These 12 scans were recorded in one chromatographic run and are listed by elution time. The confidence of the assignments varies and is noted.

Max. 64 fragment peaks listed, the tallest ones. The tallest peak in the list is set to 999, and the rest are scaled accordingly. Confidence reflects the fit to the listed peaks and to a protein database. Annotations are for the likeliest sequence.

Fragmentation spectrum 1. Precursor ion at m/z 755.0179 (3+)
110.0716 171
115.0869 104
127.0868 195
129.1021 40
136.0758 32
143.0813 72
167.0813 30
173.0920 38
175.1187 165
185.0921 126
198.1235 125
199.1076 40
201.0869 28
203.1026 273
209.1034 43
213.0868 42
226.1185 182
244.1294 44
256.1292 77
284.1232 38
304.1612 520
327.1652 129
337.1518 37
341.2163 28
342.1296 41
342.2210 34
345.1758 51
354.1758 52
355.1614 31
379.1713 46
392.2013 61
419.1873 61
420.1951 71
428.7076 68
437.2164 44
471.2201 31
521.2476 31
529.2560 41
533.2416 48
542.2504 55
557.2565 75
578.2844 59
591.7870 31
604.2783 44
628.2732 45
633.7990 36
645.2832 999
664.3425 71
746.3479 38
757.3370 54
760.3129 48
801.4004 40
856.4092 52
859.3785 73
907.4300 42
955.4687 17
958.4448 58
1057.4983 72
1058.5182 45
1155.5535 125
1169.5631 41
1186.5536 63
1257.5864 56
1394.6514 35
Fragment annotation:
645.2832 → y5
304.1612 → y2
226.1185 → b3-H2O
110.0716 → Imm-H
175.1187 → y1
185.0921 → int DP-CO
115.0869 → a2
859.3785 → y7
143.0813 → b2
1186.5536 → y10
419.1873 → y3
958.4448 → y8
1257.5864 → y11
533.2416 → b5
760.3129 → y6
604.2783 → b6
437.2164 → int HAEV
244.1294 → b3
209.1034 → int HA
907.4300 → y17-H2O²⁺
213.0868 → int DP
342.1296 → int DPE
529.2560 → y9²⁺
173.0920 → int AT
1394.6514 → y12
471.2201 → y8-NH3²⁺
201.0869 → int AE
Best match: AATM(cam)TAAGHHAEVVVDPEDER - tentative, 60%; else AATMTAAGH(cam)HAEVVVDPEDER - speculative, 5%
The doubt is over which residue is modified.

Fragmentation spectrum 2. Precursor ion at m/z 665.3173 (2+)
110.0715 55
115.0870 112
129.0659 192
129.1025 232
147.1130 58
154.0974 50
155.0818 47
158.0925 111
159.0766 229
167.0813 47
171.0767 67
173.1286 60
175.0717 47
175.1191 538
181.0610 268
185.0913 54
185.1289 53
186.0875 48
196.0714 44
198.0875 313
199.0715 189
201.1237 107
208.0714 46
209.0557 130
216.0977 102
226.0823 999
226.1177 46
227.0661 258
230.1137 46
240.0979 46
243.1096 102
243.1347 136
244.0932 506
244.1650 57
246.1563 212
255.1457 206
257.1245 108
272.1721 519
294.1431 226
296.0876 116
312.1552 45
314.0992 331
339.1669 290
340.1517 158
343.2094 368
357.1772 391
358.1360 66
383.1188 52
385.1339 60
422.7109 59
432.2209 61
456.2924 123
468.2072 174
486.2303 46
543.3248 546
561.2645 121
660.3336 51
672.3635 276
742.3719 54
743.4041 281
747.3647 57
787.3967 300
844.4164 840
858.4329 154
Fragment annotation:
226.0823 → b2-H2O
844.4164 → y7
175.1191 → y1
244.0932 → b2
357.1772 → b3
339.1669 → b3-H2O
227.0661 → b2-NH3
246.1563 → y2
468.2072 → b4-H2O
340.1517 → b3-NH3
243.1347 → int LE
561.2645 → y4
158.0925 → y1-NH3
216.0977 → a2
432.2209 → y3
422.7109 → y7²⁺
747.3647 → y6
185.0913 → int PS
660.3336 → y5
167.0813 → int PS-H2O
Best match: QDLEPSVEE(cam)AR - fair, 70%

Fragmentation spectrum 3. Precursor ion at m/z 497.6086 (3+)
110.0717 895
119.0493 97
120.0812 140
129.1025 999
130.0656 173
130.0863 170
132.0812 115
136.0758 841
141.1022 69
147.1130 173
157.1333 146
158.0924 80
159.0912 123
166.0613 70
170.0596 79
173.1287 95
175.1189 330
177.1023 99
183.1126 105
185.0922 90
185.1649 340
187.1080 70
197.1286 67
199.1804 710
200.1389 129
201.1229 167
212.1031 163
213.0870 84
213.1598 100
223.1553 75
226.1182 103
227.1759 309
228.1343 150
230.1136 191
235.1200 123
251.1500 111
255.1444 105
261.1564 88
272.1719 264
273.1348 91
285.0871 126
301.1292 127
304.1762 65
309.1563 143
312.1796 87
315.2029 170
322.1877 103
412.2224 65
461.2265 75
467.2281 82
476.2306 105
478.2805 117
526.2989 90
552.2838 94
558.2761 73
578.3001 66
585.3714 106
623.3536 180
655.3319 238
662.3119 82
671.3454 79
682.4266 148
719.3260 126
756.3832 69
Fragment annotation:
129.1025 → a1
110.0717 → Imm-H
136.0758 → Imm-Y
623.3536 → y6
147.1130 → y1
315.2029 → y3
130.0863 → y1-NH3
201.1229 → y2-NH3
228.1343 → b2
309.1563 → int NPP
200.1389 → a2
478.2805 → b4
322.1877 → int AIH
526.2989 → y5
312.1796 → y6²⁺
412.2224 → y4-NH3
Best match: (cam)-VAIHYINPPNPAK - fair, 70%

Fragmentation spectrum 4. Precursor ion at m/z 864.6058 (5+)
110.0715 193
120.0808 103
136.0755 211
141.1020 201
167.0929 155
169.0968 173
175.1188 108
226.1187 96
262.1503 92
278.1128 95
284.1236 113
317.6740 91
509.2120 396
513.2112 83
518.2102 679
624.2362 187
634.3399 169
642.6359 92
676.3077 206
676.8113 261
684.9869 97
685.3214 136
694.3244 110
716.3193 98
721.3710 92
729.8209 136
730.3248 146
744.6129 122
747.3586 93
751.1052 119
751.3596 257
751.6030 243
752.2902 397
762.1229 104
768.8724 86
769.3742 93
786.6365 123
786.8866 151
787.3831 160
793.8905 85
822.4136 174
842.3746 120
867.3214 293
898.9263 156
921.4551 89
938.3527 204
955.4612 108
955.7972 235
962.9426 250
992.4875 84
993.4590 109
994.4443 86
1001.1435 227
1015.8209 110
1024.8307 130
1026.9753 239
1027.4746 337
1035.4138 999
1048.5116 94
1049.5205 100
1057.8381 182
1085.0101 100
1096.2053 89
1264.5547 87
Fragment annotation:
1035.4138 → y9
518.2102 → y9²⁺
752.2902 → y6
509.2120 → y4
1027.4746 → b17²⁺ isotope
867.3214 → y7
962.9426 → b16²⁺
1026.9753 → b17²⁺
955.7972 → b25³⁺ isotope
1001.1435 → b26³⁺
136.0755 → Imm-Y
938.3527 → y8
141.1020 → int PA-CO
110.0715 → Imm-H
624.2362 → y5
1057.8381 → b28³⁺
169.0968 → int PA
898.9263 → b15²⁺
730.3248 → b12²⁺ isotope
729.8209 → b12²⁺
685.3214 → b17³⁺ isotope
1024.8307 → b27³⁺
842.3746 → b14²⁺
284.1236 → int PAD
175.1188 → y1
955.4612 → b25³⁺
684.9869 → b17³⁺
226.1187 → int PQ
278.1128 → b2
262.1503 → y2
1264.5547 → b11
Best match: YNSC(cam)RPNMALGH(cam)PQLQQVTSPSRPSHAVIPADQDC(cam)SSR - speculative, 25%; else YNSC(cam)RPNM(cam)ALGHPQLQQVTSPSRPSHAVIPADQDC(cam)SSR - speculative, 10%; else (cam)-YNSC(cam)RPNMALGHPQLQQVTSPSRPSHAVIPADQDC(cam)SSR - speculative, 5%
The doubt is over which residue is modified.

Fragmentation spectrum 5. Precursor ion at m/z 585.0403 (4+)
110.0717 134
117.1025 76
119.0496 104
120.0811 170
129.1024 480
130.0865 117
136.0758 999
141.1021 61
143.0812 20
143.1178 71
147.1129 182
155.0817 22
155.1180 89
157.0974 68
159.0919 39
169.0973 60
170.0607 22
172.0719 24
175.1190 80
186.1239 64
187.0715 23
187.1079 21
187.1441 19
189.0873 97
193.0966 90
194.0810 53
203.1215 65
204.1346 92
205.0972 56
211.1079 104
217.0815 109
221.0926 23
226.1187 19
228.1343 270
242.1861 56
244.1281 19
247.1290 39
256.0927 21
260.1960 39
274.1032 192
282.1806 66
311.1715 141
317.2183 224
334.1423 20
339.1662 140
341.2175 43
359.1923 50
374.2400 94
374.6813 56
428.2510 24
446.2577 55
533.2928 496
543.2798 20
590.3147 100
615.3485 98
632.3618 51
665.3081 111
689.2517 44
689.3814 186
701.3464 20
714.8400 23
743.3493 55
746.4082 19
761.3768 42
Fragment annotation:
136.0758 → Imm-Y
533.2928 → y5
129.1024 → y1-H2O
228.1343 → b2
317.2183 → y3
274.1032 → int SEG
689.3814 → y7
147.1129 → y1
110.0717 → Imm-H
130.0865 → y1-NH3
665.3081 → b11²⁺
217.0815 → int SE
211.1079 → b2-NH3
189.0873 → int SE-CO
193.0966 → int GY-CO
157.0974 → int VG
169.0973 → int VS-H2O
242.1861 → y2-H2O
743.3493 → b13²⁺
446.2577 → y4
632.3618 → y6
341.2175 → b3
260.1960 → y2
428.2510 → y4-H2O
714.8400 → b12²⁺
221.0926 → int GY
187.0715 → int EG
187.1079 → int VS
256.0927 → int SEG-H2O
244.1281 → int KD
Best match: VQLKDGSYH(cam)EDVGYGVSEGLK - tentative, 40%; else VQLK(cam)DGSYHEDVGYGVSEGLK - speculative, 10%; else VQLKD(cam)GSYHEDVGYGVSEGLK - speculative, 10%; else VQLKDGSYHED(cam)VGYGVSEGLK - speculative, 5%
The doubt is over which residue is modified.

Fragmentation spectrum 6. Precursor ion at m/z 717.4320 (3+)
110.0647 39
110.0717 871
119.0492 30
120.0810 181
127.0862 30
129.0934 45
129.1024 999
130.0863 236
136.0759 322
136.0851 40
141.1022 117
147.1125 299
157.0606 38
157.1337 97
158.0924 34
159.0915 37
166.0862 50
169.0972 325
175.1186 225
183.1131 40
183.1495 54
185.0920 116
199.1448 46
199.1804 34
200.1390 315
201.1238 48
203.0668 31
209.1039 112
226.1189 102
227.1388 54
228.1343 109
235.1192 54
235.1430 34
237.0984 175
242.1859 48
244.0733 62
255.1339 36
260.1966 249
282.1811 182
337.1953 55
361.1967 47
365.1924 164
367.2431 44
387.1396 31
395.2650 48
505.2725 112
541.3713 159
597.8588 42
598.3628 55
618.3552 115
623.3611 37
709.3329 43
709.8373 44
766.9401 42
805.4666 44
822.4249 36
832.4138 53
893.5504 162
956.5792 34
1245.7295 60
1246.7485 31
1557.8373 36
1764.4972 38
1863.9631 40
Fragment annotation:
129.1024 → a1
110.0717 → Imm-H
169.0972 → int PA
200.1390 → a2
147.1125 → y1
260.1966 → y2
130.0863 → y1-NH3
282.1811 → int IPA
365.1924 → b3
893.5504 → y17²⁺
541.3713 → y5
141.1022 → int PA-CO
185.0920 → int PS
209.1039 → int AH
228.1343 → b2
598.3628 → y12²⁺ isotope
337.1953 → a3
235.1192 → int HP
395.2650 → int IPAI
201.1238 → int SI
242.1859 → y2-H2O
805.4666 → b15²⁺
367.2431 → int PIR
597.8588 → y12²⁺
183.1131 → int SI-H2O
956.5792 → b8
Best match: (cam)-VAHPIRPKPPSATSIPAILK - speculative, 35%

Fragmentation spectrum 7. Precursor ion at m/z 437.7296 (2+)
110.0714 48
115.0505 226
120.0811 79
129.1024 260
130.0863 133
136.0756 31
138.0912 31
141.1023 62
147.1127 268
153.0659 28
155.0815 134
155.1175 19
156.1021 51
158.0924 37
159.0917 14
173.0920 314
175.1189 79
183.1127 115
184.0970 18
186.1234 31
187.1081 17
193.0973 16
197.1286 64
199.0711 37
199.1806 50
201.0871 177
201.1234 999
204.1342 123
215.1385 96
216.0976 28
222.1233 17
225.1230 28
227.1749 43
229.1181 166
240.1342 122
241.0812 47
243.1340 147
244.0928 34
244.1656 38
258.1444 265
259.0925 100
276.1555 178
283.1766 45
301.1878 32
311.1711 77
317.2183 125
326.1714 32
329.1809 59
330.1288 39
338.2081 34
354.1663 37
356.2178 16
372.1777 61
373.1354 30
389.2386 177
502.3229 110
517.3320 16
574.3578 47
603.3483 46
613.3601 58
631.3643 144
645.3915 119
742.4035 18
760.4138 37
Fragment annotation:
147.1127 → y1
258.1444 → y2-H2O
129.1024 → y1-H2O
115.0505 → b1
276.1555 → y2
389.2386 → y3
631.3643 → y5
130.0863 → y1-NH3
502.3229 → y4
372.1777 → int EEI
613.3601 → y5-H2O
354.1663 → int EEI-H2O
760.4138 → y6
244.0928 → b2
338.2081 → int EIL-H2O
373.1354 → b3
216.0976 → a2
742.4035 → y6-H2O
356.2178 → int EIL
Best match: (carb)-AEEILEK - good, 90%
Chemical formula: C37H63N9O15 | Order taken from the database: none

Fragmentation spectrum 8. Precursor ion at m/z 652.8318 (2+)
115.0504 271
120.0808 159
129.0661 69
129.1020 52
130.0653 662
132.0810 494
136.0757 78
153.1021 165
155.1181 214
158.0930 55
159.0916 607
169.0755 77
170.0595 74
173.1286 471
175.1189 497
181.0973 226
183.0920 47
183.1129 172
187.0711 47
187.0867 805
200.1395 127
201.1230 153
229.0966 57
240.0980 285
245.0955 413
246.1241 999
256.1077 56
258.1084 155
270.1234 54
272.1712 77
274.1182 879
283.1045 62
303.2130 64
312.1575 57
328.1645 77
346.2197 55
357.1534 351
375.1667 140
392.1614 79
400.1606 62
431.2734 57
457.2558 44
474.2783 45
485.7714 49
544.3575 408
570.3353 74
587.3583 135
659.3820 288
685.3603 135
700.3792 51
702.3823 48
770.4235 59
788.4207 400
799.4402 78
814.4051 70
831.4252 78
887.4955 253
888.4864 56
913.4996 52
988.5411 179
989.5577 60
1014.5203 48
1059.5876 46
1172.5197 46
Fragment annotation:
246.1241 → a2
274.1182 → b2
159.0916 → Imm-W
175.1189 → y1
357.1534 → b3-H2O
375.1667 → b3
685.3603 → y5-NH3
587.3583 → y4
831.4252 → y6
570.3353 → y4-NH3
814.4051 → y6-NH3
256.1077 → b2-H2O
158.0930 → y1-NH3
346.2197 → y2
702.3823 → y5
1014.5203 → y8-NH3
474.2783 → y3
457.2558 → y3-NH3
Best match: SWTVEDLQK(carb)R - tentative, 60%; else (carb)-SWTVEDLQKR - speculative, 25%
The doubt is over which residue is modified.
Protein: Serine/threonine-protein kinase 4 (STK4, Q13043)

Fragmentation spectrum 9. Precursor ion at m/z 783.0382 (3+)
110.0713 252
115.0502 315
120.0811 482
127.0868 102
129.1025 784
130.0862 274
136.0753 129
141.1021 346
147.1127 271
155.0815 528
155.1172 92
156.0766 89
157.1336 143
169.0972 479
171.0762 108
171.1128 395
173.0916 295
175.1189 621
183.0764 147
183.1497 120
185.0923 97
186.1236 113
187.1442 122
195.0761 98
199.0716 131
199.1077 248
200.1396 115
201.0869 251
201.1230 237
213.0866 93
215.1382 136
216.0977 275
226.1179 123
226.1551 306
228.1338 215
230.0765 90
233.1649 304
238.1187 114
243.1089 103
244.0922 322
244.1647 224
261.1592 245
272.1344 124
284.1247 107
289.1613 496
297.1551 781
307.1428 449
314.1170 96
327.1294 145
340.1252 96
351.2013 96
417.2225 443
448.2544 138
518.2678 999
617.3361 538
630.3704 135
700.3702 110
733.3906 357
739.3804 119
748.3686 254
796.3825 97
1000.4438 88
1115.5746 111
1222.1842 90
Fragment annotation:
518.2678 → y4
297.1551 → int PAQ
175.1189 → y1
617.3361 → y5
289.1613 → y2
417.2225 → y3
115.0502 → b1
327.1294 → b3
272.1344 → y2-NH3
700.3702 → y6-CH4SO
284.1247 → int DPA
230.0765 → b2
Best match: (carb)-ADPAQTSDTLALNNQM(ox)VTQNR - tentative, 40%

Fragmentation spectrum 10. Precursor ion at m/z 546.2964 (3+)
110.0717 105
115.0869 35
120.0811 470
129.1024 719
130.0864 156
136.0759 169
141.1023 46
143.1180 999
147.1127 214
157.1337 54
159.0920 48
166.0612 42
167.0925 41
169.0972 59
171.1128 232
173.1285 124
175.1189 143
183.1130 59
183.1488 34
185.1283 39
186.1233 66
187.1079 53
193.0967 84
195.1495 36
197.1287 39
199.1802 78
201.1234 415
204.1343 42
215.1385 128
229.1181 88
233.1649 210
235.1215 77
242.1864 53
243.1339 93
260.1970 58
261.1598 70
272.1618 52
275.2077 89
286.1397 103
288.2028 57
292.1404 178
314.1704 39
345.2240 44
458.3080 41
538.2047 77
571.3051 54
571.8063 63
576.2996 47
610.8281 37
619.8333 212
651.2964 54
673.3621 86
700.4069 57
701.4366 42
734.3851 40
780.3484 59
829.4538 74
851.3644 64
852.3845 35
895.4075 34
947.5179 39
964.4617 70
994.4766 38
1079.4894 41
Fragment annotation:
143.1180 → a2
129.1024 → y1-H2O
171.1128 → b2
147.1127 → y1
619.8333 → y10²⁺
130.0864 → y1-NH3
110.0717 → Imm-H
286.1397 → b3
275.2077 → y2
538.2047 → int PH(cam)MD
571.8063 → y9²⁺ isotope
651.2964 → int PH(cam)MDI
571.3051 → y9²⁺
947.5179 → y8
314.1704 → int IEA
610.8281 → y10-H2O²⁺
Best match: AVDIPH(cam)MDIEALKK - speculative, 35%

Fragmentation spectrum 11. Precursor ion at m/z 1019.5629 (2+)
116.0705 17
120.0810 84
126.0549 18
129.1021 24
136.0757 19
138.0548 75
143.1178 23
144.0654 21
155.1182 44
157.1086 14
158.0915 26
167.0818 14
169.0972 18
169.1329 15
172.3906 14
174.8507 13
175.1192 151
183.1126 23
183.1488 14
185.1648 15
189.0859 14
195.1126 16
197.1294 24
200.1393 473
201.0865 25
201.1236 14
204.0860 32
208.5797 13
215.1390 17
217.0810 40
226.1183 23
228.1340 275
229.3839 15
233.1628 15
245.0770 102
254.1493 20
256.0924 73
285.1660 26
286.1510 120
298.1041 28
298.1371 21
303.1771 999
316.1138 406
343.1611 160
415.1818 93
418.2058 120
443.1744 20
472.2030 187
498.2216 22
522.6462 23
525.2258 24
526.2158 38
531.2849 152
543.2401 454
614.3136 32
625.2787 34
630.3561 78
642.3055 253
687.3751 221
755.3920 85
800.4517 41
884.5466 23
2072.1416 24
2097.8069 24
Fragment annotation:
303.1771 → y2
200.1393 → a2
543.2401 → b5
316.1138 → int DEA
228.1340 → b2
642.3055 → b6
687.3751 → y6
472.2030 → b4
343.1611 → b3
531.2849 → y4
175.1192 → y1
418.2058 → y3
286.1510 → y2-NH3
245.0770 → int DE
415.1818 → int VDEA
755.3920 → b7
630.3561 → y5
217.0810 → int DE-CO
614.3136 → a6
298.1041 → int DEA-H2O
158.0915 → y1-NH3
285.1660 → y2-H2O
201.0865 → int EA
525.2258 → b5-H2O
157.1086 → y1-H2O
Best match: (cam)-AVDEAVILLQEIGVLDQR - fair, 75%

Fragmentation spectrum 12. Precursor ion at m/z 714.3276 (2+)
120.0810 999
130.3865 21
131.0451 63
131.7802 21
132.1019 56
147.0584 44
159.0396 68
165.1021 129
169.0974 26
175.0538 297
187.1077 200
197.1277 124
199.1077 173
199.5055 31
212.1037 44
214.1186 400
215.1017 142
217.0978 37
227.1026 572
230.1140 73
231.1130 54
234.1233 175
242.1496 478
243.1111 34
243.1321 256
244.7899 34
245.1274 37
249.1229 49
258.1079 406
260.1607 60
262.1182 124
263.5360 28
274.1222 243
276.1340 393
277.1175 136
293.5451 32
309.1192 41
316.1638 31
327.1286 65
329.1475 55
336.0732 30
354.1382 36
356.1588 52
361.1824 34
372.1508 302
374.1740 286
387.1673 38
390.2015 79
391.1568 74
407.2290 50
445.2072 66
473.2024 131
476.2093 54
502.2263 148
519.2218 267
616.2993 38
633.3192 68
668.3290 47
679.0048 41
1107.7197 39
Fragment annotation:
120.0810 → Imm-F
242.1496 → y2-H2O
258.1079 → b2
372.1508 → b3
519.2218 → b4
243.1321 → y2-NH3
502.2263 → int PEFQ
390.2015 → y3-NH3
230.1140 → a2
633.3192 → y5
159.0396 → b1
131.0451 → a1
260.1607 → y2
132.1019 → y1
407.2290 → y3
616.2993 → y5-NH3
354.1382 → b3-H2O
Best match: (carb)-DVNFEFPEFQL - good, 85%
Chemical formula: C67H90N14O21 | Protein: Small ribosomal subunit protein eS7 (RPS7, P62081) | Order taken from the database: E5-F6, P7-E8

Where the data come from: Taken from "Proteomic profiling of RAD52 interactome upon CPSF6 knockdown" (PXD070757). The sample was taken from Homo sapiens. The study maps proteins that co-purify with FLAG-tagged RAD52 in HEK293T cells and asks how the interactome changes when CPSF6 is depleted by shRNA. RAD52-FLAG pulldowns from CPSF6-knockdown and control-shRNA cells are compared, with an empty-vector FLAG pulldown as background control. The sample: strain: HEK293T; material: cells; genotype: control shRNA; treatment: RAD52-FLAG bait; extract: anti-FLAG immunoprecipitation. Cleavage enzyme: trypsin. The fragmentation method was HCD, and the measurements were made on Q Exactive.